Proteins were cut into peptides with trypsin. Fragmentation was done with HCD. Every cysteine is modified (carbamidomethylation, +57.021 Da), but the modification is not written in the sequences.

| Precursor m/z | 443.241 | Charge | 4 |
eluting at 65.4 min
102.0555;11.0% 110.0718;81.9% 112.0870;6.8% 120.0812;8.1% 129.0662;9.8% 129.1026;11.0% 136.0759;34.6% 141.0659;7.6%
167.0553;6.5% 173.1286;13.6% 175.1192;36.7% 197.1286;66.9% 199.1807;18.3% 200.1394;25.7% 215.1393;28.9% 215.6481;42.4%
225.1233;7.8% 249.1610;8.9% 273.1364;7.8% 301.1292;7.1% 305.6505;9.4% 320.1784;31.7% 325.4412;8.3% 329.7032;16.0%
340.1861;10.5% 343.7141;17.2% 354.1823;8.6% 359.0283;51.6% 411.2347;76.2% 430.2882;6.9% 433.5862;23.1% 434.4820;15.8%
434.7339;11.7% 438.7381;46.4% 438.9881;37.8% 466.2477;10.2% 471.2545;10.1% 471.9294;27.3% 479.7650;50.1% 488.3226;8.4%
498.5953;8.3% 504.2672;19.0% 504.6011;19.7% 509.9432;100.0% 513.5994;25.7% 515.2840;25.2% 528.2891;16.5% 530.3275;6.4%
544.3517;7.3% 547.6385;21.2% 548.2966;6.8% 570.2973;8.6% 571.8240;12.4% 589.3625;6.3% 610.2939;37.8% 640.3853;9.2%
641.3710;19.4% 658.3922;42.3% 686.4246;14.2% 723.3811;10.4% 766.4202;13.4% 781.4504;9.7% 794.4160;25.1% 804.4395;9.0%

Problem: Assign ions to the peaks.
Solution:
* 102.0555 = a1
* 110.0718 = imm H
* 112.0870 = imm R-NH3
* 136.0759 = imm Y
* 175.1192 = y1
* 215.1393 = a2
* 215.6481 = y3(2+)
* 225.1233 = b2-H2O
* 273.1364 = int HY-CO
* 301.1292 = int HY
* 305.6505 = b5-H2O(2+)
* 320.1784 = y7(3+)
* 329.7032 = y5(2+)
* 411.2347 = y6(2+)
* 430.2882 = y3
* 433.5862 = y10(3+)
* 438.7381 = parent-H2O(4+)
* 438.9881 = parent-NH3(4+)
* 471.2545 = y7-NH3(2+)
* 471.9294 = y11(3+)
* 479.7650 = y7(2+)
* 509.9432 = y12(3+)
* 515.2840 = y8(2+)
* 528.2891 = y4-NH3
* 547.6385 = y13(3+)
* 571.8240 = y9(2+)
* 610.2939 = b5-H2O
* 640.3853 = y5-H2O
* 641.3710 = y5-NH3
* 723.3811 = b6-H2O
* 794.4160 = b7-H2O
* 804.4395 = y6-NH3

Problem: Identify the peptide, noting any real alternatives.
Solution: {"ELNDRLAHYIDRVR": "99%"}

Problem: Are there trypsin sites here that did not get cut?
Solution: After R5 and R12; 2 in total.

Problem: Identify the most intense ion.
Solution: The m/z 509.9432 peak is y12(3+), meaning the last 12 residues (NDRLAHYIDRVR), charge 3+.

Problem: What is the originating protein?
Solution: Lamin-B2 (LMNB2, Q03252), residues 52 to 65.

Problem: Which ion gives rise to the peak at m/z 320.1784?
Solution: What appears at m/z 320.1784 is y7(3+), namely the last 7 residues (HYIDRVR), charge 3+.